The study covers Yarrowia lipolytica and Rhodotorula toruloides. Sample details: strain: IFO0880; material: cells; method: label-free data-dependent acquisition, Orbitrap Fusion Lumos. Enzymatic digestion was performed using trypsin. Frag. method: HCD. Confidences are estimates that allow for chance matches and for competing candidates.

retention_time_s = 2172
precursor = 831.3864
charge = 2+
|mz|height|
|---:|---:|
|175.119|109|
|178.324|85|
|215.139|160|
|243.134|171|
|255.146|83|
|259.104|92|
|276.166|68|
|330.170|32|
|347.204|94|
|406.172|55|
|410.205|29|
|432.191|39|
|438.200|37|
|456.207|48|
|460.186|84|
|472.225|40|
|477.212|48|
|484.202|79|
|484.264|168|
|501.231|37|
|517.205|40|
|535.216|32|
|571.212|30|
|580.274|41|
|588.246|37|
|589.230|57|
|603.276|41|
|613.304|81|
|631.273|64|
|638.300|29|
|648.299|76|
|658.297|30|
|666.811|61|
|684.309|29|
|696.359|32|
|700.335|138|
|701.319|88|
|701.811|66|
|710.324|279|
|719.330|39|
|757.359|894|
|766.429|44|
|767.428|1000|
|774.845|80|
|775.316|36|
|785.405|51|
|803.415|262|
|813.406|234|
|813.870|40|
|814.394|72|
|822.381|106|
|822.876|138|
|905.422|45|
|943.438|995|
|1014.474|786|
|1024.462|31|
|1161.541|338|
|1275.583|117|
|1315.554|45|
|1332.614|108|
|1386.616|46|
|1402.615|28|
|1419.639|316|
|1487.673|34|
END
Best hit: LESGNFAWGSEHATR
Confidence: 99%
Modified residues: none
Monoisotopic mass: 1660.7594 Da
Precursor error: -0.7 ppm
Intensity explained: 71%
Bond coverage: 14 of 14
Observed mass: 1660.758 Da
Order taken from the database: none
Explained peaks: y1 at 175.119 | a2 at 215.139 | b2 at 243.134 | internal SGN at 259.104 | y2 at 276.166 | b3 at 330.170 | y3 at 347.204 | internal SGNF at 406.172 | internal WGSE at 460.186 | y8++ at 472.225 | b5-NH3 at 484.202 | y4 at 484.264 | b5 at 501.231 | y5 at 613.304 | b6-NH3 at 631.273 | y11++ at 638.300 | b6 at 648.299 | b12++ at 658.297 | y12++ at 666.811 | y6 at 700.335 | b7-H2O at 701.319 | y13-NH3++ at 701.811 | y13++ at 710.324 | b7 at 719.330 | y7 at 757.359 | y14++ at 774.845 | precursor-H2O++ at 822.381 | precursor-NH3++ at 822.876 | b8 at 905.422 | y8 at 943.438 | y9 at 1014.474 | y10 at 1161.541 | y11 at 1275.583 | b12 at 1315.554 | y12 at 1332.614 | b13 at 1386.616 | y13-NH3 at 1402.615 | y13 at 1419.639 | b14 at 1487.673